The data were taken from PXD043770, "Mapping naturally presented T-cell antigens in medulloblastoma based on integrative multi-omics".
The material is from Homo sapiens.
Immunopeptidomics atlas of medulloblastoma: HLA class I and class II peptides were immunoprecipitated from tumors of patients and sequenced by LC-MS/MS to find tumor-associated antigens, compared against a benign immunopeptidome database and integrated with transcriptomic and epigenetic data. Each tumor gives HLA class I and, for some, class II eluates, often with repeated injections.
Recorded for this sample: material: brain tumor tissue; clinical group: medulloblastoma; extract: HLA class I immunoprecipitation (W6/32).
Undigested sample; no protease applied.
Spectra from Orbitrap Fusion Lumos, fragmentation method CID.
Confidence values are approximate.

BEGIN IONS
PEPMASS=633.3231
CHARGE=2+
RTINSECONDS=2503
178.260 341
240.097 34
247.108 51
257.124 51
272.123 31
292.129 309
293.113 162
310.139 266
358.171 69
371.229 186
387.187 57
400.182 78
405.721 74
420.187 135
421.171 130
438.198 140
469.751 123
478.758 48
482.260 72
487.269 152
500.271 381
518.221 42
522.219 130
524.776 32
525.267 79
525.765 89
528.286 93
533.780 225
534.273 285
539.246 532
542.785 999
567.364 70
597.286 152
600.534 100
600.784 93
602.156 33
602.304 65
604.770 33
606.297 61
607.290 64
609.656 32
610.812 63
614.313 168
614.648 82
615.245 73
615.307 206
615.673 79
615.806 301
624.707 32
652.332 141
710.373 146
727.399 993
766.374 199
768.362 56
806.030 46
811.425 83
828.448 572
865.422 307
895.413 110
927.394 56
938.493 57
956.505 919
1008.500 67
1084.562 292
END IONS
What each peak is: 310.14 (y2), 438.20 (y3), 539.25 (y4), 652.33 (y5), 766.37 (y6), 895.41 (y7), 1008.50 (y8), 371.23 (b3), 500.27 (b4), 614.31 (b5), 727.40 (b6), 828.45 (b7), 956.51 (b8), 478.76 (b8^2), 1084.56 (b9), 542.79 (b9^2), 292.13 (y2-18), 293.11 (y2-17), 420.19 (y3-18), 421.17 (y3-17), 522.22 (y4-17), 482.26 (b4-18), 597.29 (b5-17), 710.37 (b6-17), 811.43 (b7-17), 405.72 (b7-18^2), 938.49 (b8-18), 469.75 (b8-18^2), 533.78 (b9-18^2), 534.27 (b9-17^2), 257.12 (internal-QQ), 358.17 (internal-TQQ)
Ranking: {"KEIENLTQQY": "confident, 99%"}
Modified residues: none; Elemental formula: C55H88N14O20; Monoisotopic mass: 1264.6299 Da; Precursor error: +1.4 ppm; Matched intensity: 74%; Cleavages seen: 8 of 9; Protein: Myosin-11 (MYH11, P35749); Location: 1399-1408; Protein's organism: Homo sapiens; Order not fixed by the main ion series: K1-E2